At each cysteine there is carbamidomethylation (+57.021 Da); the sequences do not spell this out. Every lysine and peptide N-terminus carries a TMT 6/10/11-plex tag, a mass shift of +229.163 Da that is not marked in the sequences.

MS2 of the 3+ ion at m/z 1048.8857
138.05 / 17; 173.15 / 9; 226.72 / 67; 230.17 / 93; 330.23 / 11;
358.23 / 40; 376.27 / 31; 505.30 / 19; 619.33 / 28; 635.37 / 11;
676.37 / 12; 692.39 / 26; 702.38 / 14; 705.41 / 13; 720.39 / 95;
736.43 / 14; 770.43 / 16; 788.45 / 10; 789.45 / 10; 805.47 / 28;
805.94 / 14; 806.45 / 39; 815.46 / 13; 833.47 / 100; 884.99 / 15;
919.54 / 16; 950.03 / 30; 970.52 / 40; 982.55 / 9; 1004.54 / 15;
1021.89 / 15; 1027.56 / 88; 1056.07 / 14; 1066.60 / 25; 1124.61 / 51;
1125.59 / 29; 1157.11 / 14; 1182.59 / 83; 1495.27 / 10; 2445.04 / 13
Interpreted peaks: 376.27 y(1) +K | 635.37 y(3) +CV | 736.43 y(4) +T | 970.52 y(6) +YA | 1182.59 y(8) +PD | 770.43 y(9)++ +K | 805.94 y(10)++ +A | 884.99 y(12)++ +GT | 358.23 b(1) +Q | 505.30 b(2) +F | 619.33 b(3) +N | 720.39 b(4) +T | 833.47 b(5) +I | 789.45 y(5)-H2O | 702.38 b(4)-H2O | 815.46 b(5)-H2O | 330.23 a(1) | 692.39 a(4) | 805.47 a(5) | 1027.56 parent-CH4SO+++ | 230.17 cleaved tag
What it could be:
  QFNTIPGLM(ox)EGTAKPDYATCVK (confidence 98%)
Mods: oxidation on M9; Cleavages seen: 13 of 21; Precursor neutral mass: 3143.635 Da

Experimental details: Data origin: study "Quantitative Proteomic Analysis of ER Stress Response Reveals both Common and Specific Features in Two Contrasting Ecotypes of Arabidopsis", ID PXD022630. Material from Arabidopsis thaliana was analysed. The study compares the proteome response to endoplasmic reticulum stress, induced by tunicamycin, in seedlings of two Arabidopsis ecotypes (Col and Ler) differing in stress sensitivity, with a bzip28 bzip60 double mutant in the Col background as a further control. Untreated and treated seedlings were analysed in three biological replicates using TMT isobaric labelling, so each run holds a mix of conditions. Sample details: material: whole seedlings. Enzyme used for proteolysis: trypsin. Fragmentation by HCD; spectra measured on Q Exactive.